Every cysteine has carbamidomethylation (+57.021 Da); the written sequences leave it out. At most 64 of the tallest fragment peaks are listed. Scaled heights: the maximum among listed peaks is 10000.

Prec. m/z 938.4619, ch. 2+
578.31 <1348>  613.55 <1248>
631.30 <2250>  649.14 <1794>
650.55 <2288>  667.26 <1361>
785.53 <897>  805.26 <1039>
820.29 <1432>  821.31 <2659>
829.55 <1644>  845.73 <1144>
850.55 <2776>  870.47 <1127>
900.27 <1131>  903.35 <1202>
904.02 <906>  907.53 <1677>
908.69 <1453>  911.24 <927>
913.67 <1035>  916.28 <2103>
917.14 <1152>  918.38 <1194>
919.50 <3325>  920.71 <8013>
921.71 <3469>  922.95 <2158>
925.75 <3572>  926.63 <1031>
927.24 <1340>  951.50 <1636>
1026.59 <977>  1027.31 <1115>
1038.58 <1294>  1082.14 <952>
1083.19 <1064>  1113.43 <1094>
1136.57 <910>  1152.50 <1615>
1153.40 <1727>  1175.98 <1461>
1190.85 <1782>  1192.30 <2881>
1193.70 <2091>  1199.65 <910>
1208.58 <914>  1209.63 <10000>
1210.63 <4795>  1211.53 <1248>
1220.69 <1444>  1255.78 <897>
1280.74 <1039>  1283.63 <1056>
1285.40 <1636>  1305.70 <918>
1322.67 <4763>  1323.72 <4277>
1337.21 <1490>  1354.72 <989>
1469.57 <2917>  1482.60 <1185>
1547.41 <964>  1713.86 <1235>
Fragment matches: 650.55 -> y5 | 850.55 -> y7 | 951.50 -> y8 | 1038.58 -> y9 | 1152.50 -> y10 | 1209.63 -> y11 | 1322.67 -> y12 | 829.55 -> y15(2+) | 667.26 -> b6 | 1026.59 -> b10 | 1113.43 -> b11 | 1354.72 -> b13 | 1305.70 -> y12-NH3 | 649.14 -> b6-H2O | 820.29 -> b8-H2O | 821.31 -> b8-NH3 | 907.53 -> b9-H2O | 1208.58 -> b12-H2O | 1469.57 -> b14 or y13 | 1210.63 -> y11 isotope | 1323.72 -> y12 isotope
Match: MSSTFIGNSTSIQDLFK
Estimated confidence: likely, 65%
Other possibilities: MSSTFIGNSTSIQDIFK - unlikely, 35%
I/L variants: identical fragment masses.
Measured neutral mass: 1874.909 Da

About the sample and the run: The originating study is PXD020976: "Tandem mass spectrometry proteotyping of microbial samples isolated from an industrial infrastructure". Digestion: trypsin. These spectra were measured on LTQ Orbitrap. Fragment masses are of low resolution, good to about 0.5 m/z.